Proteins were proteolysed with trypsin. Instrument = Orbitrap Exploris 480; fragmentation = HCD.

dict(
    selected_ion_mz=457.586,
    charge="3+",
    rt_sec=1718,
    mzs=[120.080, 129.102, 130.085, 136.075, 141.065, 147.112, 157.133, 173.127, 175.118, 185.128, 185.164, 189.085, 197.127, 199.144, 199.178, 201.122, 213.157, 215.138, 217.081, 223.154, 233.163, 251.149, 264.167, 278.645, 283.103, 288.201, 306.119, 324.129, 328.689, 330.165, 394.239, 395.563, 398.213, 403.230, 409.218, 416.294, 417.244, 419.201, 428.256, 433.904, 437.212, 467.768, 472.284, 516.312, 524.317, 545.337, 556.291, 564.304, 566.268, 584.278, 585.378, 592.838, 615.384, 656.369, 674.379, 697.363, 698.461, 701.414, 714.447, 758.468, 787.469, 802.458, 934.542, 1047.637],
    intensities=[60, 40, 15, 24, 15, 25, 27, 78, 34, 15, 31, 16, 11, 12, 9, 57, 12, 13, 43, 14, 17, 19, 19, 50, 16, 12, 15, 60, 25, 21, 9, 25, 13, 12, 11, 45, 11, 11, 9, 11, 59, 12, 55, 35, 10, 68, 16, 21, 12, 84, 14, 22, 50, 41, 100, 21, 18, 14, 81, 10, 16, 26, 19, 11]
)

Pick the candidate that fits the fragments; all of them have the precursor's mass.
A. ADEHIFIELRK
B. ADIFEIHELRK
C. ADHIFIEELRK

Option: C; peptide: ADHIFIEELRK. Series b and y, matched ions: 5 for A, 4 for B and 14 for C.

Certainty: very high, 99%
What each peak is: 120.080 [immonium F] | 129.102 [y1-H2O] | 130.085 [y1-NH3] | 147.112 [y1] | 223.154 [internal-HI-CO] | 251.149 [internal-HI] | 264.167 [y4-H2O(2+)] | 306.119 [b3-H2O] | 324.129 [b3] | 328.689 [y5-H2O(2+)] | 394.239 [y6(2+)] | 395.563 [y9(3+)] | 409.218 [a4] | 416.294 [y3] | 419.201 [b4-H2O] | 433.904 [y10(3+)] | 437.212 [b4] | 467.768 [y7(2+)] | 524.317 [y8(2+)] | 545.337 [y4] | 566.268 [b5-H2O] | 584.278 [b5] | 592.838 [y9(2+)] | 656.369 [y5-H2O] | 674.379 [y5] | 697.363 [b6] | 787.469 [y6] | 934.542 [y7]